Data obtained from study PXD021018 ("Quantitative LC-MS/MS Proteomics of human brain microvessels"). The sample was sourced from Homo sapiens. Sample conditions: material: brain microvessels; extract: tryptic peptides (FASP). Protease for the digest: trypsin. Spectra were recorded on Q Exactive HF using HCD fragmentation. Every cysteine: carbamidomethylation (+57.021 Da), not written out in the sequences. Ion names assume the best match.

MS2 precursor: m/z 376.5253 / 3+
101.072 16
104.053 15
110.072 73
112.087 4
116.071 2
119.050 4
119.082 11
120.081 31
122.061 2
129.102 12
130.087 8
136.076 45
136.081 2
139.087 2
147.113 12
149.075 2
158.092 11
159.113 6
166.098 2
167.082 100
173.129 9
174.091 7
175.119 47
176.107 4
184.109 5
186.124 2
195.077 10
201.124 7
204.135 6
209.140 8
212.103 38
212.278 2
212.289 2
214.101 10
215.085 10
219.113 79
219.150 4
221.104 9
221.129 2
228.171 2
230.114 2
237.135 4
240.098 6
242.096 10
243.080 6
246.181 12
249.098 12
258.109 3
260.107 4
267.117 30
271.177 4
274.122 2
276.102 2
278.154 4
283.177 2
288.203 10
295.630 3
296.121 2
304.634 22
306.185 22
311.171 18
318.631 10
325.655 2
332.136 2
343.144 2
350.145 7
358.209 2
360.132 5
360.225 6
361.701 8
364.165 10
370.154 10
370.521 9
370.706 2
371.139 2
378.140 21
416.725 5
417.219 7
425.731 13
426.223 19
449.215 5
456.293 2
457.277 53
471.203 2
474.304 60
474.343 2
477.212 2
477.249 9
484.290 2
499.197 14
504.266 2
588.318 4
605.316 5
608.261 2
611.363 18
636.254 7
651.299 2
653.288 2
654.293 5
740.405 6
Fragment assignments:
175.119	y1
288.203	y2
474.304	y4
611.363	y5
306.185	y5(2+)
740.405	y6
370.706	y6(2+)
260.107	b2
158.092	y1-NH3
271.177	y2-NH3
358.209	y3-NH3
456.293	y4-H2O
457.277	y4-NH3
361.701	y6-H2O(2+)
425.731	y7-H2O(2+)
426.223	y7-NH3(2+)
242.096	b2-H2O
243.080	b2-NH3
370.154	b3-H2O
371.139	b3-NH3
499.197	b4-H2O
636.254	b5-H2O
318.631	b5-H2O(2+)
101.072	a1
370.521	parent-H2O(3+)
104.053	imm. M
110.072	imm. H
112.087	imm. R-NH3
Likeliest peptide: QMQEHVSLR [almost certain, 99%]
PTMs: none; Elemental formula: C46H78N16O15S; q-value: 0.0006; Source protein: Collagen alpha-1(VI) chain (COL6A1, P12109)